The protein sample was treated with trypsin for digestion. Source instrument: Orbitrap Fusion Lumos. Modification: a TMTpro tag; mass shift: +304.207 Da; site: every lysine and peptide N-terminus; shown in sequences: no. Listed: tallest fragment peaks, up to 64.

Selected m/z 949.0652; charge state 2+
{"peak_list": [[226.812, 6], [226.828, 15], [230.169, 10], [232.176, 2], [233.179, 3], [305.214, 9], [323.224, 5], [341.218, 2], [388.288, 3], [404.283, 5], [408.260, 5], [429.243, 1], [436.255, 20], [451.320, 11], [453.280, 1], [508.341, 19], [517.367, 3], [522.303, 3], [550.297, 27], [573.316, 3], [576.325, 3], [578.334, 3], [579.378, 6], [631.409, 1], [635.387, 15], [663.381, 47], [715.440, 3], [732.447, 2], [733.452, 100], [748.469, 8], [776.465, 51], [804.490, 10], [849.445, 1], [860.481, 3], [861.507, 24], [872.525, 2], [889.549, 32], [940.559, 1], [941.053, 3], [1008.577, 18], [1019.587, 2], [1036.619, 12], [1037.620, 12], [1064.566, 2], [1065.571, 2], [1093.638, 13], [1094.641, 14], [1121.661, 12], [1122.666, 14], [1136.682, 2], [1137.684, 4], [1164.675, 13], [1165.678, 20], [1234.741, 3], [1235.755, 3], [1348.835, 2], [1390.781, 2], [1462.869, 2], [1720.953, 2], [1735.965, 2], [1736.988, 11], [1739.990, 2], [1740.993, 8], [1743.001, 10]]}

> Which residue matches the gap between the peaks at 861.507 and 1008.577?
The step is 147.070; phenylalanine (F) has residue mass 147.068 and matches it.

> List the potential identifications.
1) MNLILFGAPGAGK, 0.99

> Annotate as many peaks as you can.
y5: 733.452
b4: 776.465
b3: 663.381
b5: 889.549
b2: 550.297
y7: 861.507
b1: 436.255
y2: 508.341
y8: 1008.577
a3: 635.387
y9+i: 1122.666
b7+i: 1094.641
b7: 1093.638
b8: 1164.675
b6+i: 1037.620
b6: 1036.619
y9: 1121.661
y1: 451.320
y6: 804.490
whole tag: 305.214
a4: 748.469
y3: 579.378
a1: 408.260
y10+i: 1235.755
y10: 1234.741
a2: 522.303
b5-NH3: 872.525
int. NLI: 341.218
b6-NH3: 1019.587
a8: 1136.682
precursor-NH3²⁺: 940.559

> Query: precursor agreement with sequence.
Error +0.3 ppm vs. calculated m/z 949.0649.

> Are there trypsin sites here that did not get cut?
None were missed.

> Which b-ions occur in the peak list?
b1, b2, b3, b4, b5, b6, b7 and b8.

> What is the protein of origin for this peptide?
Adenylate kinase (adk, P61115), residues 1 to 13.